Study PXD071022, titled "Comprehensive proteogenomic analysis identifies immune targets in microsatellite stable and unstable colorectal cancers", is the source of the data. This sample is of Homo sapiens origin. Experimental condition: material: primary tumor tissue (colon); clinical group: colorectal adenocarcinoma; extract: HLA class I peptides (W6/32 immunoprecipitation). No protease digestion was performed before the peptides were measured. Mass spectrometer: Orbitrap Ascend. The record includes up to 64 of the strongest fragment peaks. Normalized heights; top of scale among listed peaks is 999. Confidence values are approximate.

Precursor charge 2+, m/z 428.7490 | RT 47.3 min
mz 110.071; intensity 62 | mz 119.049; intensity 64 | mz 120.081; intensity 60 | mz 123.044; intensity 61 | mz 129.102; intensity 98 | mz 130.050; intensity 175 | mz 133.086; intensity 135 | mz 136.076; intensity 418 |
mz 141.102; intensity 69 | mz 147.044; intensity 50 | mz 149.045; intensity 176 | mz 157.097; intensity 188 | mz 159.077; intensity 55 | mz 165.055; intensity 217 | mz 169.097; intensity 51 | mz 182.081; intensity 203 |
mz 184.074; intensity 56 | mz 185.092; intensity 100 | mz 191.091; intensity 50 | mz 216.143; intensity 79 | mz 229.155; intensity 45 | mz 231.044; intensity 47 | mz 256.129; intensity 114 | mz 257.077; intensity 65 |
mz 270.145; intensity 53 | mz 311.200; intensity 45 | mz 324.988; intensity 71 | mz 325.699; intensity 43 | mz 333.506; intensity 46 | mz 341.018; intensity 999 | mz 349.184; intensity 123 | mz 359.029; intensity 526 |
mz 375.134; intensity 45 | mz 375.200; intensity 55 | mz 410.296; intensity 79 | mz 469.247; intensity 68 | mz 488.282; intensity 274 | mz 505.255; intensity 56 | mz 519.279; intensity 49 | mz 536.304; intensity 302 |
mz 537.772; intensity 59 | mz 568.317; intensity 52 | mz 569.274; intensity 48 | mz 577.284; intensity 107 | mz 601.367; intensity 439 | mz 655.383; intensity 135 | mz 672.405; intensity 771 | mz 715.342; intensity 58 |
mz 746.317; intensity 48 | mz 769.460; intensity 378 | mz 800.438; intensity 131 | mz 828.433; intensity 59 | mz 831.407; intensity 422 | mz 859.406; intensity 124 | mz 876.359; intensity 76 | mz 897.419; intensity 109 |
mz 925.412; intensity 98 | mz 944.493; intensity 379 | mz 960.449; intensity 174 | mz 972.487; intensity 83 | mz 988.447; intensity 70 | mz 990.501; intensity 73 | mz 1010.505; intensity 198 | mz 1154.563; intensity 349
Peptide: SPALLREA, probability 99%
Theoretical neutral mass: 855.4814 Da | Precursor error: +2.4 ppm | Cleavages seen: 5 of 7 | Source protein: FHF complex subunit HOOK-interacting protein 2B (FHIP2B, Q86V87) | Location: 405-412 | Taxon: Homo sapiens | Measured neutral mass: 855.483 Da
Ion assignments: 157.097 (a2) | 185.092 (b2) | 256.129 (b3) | 375.200 (y3) | 488.282 (y4) | 601.367 (y5) | 655.383 (y6-17) | 672.405 (y6) | 769.460 (y7)